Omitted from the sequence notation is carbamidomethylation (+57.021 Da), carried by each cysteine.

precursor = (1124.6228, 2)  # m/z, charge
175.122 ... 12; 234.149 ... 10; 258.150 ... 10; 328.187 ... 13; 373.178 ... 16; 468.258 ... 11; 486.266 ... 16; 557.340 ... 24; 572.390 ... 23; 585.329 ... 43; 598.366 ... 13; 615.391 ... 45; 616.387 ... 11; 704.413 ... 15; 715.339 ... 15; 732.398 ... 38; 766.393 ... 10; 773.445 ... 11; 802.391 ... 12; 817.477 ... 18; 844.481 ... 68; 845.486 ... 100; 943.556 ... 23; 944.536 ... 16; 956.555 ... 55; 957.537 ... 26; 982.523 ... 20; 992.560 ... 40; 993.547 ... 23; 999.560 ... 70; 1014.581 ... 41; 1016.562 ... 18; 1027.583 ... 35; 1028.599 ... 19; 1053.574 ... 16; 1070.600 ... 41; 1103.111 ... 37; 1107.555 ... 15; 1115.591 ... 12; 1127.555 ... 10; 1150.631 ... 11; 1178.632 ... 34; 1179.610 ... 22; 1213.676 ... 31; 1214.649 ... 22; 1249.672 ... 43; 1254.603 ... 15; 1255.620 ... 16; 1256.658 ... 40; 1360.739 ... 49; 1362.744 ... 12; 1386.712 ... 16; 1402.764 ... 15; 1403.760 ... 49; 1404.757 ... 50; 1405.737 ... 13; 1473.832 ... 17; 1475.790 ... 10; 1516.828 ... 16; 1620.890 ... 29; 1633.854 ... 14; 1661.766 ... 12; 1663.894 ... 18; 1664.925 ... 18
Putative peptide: KEDLVFIFWAPESAPLK(carb)SK
Conf.: strong, 85%
Next best: another sequence or form (very weak, 15%)
Monoisotopic mass: 2247.1940 Da
Backbone bonds with an ion: 12 of 18
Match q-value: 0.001
Fragment annotation: b7 at 845.49, y9 at 999.56, y12 isotope at 1404.76, y12 at 1403.76, y5 at 615.39, b5 at 585.33, b10 at 1249.67, y10 at 1070.60, y11 at 1256.66, b8 at 992.56, b6 at 732.40, b9 at 1178.63, a5 at 557.34, y9-17 at 982.52, y14 at 1663.89, b3 at 373.18, y12-17 at 1386.71, b4 at 486.27, y10-17 at 1053.57, y13 at 1516.83, b14 at 1633.85, y5-17 at 598.37, precursor-18^2+ at 1115.59, y7 at 773.45, b4-18 at 468.26, b2 at 258.15, b12 at 1475.79, y2 at 234.15

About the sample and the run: The sample under study is from Homo sapiens. Sample details: strain: HK-2; material: cells. Peptides were produced with trypsin as the protease. Fragment spectra were generated by HCD and measured on Q Exactive.